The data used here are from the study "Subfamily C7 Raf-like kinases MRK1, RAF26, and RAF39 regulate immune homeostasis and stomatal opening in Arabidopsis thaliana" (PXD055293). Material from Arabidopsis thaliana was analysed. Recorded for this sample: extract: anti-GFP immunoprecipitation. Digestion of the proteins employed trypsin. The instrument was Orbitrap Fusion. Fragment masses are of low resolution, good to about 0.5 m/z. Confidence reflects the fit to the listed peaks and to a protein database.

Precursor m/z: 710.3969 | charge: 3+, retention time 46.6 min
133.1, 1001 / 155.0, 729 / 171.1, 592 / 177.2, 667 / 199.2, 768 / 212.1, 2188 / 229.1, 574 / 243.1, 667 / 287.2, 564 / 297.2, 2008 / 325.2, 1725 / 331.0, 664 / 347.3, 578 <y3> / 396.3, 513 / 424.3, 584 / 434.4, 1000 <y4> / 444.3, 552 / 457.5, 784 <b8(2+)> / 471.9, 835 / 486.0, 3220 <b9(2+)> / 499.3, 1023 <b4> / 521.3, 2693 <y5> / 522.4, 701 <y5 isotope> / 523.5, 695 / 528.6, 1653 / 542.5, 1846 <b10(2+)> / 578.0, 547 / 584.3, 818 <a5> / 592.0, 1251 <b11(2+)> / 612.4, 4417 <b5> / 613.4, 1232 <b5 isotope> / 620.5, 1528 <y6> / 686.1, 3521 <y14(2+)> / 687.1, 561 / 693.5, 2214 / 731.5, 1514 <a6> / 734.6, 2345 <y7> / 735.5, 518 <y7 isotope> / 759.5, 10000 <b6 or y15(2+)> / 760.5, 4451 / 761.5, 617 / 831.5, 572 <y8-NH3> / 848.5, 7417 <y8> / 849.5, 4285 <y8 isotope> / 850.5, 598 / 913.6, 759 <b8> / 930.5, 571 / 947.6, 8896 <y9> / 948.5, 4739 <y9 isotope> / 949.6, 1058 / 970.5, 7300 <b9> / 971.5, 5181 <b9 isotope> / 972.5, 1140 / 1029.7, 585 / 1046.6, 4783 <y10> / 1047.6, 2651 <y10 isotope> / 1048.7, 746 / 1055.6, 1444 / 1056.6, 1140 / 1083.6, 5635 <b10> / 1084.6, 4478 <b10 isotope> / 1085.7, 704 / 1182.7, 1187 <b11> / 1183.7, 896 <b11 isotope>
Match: NRDLIFPGGIVVNNVSSSIK
Confidence in the match: very strong, 99%
Lower-ranked matches: n/a
Monoisotopic mass: 2128.1641 Da
Matched intensity: 75%
Observed mass: 2128.169 Da
Stretches of unproven order: N1-L4, P7-G8, S18-K20